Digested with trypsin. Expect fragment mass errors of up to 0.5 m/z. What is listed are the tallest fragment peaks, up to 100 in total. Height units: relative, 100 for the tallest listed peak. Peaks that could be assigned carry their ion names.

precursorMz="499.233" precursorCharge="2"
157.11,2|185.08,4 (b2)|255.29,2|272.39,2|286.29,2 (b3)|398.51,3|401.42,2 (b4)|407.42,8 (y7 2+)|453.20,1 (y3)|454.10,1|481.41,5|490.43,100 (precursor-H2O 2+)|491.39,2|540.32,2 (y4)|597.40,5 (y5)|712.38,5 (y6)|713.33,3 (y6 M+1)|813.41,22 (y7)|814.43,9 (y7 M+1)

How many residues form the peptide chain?
Number of residues: 9.

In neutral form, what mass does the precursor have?
The value is 996.451 Da, the product of (m/z − 1.00728) and 2.

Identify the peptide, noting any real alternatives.
1. ALTDGSYDR: 0.99

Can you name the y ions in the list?
y3, y4, y5, y6 and y7.

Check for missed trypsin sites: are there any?
No missed cleavages.

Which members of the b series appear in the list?
b2, b3 and b4.